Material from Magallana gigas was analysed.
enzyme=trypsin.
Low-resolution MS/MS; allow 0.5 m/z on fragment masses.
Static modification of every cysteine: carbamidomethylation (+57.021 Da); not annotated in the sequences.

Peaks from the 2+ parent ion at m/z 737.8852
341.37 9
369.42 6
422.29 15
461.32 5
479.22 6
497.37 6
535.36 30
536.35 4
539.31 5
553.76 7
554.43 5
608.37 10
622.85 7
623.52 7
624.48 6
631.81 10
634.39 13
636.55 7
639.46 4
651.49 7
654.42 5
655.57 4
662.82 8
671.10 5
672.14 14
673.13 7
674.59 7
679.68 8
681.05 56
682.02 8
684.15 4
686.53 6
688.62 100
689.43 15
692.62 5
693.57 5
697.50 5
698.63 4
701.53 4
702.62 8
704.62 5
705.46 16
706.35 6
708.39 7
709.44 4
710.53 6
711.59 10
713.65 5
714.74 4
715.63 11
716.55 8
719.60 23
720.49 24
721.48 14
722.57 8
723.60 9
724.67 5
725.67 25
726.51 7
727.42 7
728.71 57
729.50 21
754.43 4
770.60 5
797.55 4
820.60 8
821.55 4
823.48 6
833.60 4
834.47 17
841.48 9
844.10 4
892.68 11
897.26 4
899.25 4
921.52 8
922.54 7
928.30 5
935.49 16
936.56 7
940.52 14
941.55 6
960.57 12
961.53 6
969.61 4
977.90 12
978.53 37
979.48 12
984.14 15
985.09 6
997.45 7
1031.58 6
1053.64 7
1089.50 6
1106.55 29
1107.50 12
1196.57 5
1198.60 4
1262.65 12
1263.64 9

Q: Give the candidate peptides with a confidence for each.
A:
1) LVGVQGSEAVLCSR | confident, 99%

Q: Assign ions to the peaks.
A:
- precursor-H2O++, 728.71
- y9, 978.53
- y4, 535.36
- y10, 1106.55
- y7, 834.47
- y6, 705.46
- y3, 422.29
- b10, 940.52
- y5, 634.39
- y9 iso1, 979.48
- y12, 1262.65
- y10 iso1, 1107.50
- y12++, 631.81
- a4, 341.37
- y12 iso1, 1263.64
- b9, 841.48
- y8, 921.52
- b11, 1053.64
- y10-NH3, 1089.50
- y6 iso1, 706.35
- b9-H2O, 823.48
- b4, 369.42
- b5, 497.37
- b10 iso1, 941.55
- b12-NH3, 1196.57
- b8, 770.60
- b6, 554.43

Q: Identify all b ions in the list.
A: b4, b5, b6, b8, b9, b10 and b11.

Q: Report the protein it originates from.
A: Protein DJ-1 (CGI_10018567, K1R195), residues 33 to 46; the same sequence is also encoded elsewhere (other genes: 1).

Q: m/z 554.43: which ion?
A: The ion b6 gives the peak at m/z 554.43; it corresponds to the first 6 residues (LVGVQG), charge 1+.

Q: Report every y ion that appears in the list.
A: y3, y4, y5, y6, y7, y8, y9, y10 and y12.